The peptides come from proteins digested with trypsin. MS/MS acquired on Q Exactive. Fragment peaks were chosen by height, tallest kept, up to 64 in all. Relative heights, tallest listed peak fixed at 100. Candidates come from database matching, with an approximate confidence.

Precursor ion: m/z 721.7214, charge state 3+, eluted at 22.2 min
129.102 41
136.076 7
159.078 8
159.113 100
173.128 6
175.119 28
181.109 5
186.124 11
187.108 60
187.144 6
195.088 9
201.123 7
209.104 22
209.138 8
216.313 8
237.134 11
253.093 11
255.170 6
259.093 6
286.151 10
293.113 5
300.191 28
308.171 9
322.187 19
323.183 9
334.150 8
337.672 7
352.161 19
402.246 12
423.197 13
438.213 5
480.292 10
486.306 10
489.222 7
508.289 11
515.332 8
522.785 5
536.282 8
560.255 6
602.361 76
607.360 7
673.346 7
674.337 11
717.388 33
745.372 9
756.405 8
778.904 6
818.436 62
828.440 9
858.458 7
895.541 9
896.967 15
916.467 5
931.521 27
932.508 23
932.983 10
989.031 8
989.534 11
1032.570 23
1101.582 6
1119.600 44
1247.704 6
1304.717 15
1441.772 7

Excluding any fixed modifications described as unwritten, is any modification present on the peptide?
Nope.

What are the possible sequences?
SVIAHVDHGKSTLTDSLVQR (99%)

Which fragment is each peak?
| m/z | ion |
|---|---|
| 175.119 | y1 |
| 402.246 | y3 |
| 515.332 | y4 |
| 602.361 | y5 |
| 717.388 | y6 |
| 818.436 | y7 |
| 931.521 | y8 |
| 1032.570 | y9 |
| 1119.600 | y10 |
| 1247.704 | y11 |
| 1304.717 | y12 |
| 1441.772 | y13 |
| 778.904 | y14^2 |
| 828.440 | y15^2 |
| 896.967 | y16^2 |
| 989.031 | y18^2 |
| 187.108 | b2 |
| 300.191 | b3 |
| 508.289 | b5 |
| 607.360 | b6 |
| 916.467 | b9 |
| 522.785 | b10^2 |
| 286.151 | y2-NH3 |
| 1101.582 | y10-H2O |
| 159.113 | a2 |
| 480.292 | a5 |
| 173.128 | int. SL-CO |
| 181.109 | int. AH-CO |
| 186.124 | int. GK |
| 195.088 | int. HG |
| 201.123 | int. SL |
| 209.104 | int. AH |
| 209.138 | int. HV-CO |
| 237.134 | int. HV |
| 253.093 | int. DH |
| 308.171 | int. AHV |
| 322.187 | int. IAH |
| 323.183 | int. HGK |
| 352.161 | int. HVD |
| 423.197 | int. AHVD |
| 438.213 | int. DHGK |
| 489.222 | int. HVDH |
| 989.534 | y18^2+i |

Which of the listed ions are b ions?
b2, b3, b5, b6, b9 and b10.

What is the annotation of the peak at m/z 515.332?
Assignment for m/z 515.332: y4, i.e. the last 4 residues (LVQR), charge 1+.

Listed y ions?
y1, y3, y4, y5, y6, y7, y8, y9, y10, y11, y12, y13, y14, y15, y16 and y18.

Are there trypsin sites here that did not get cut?
The peptide has 1, after K10.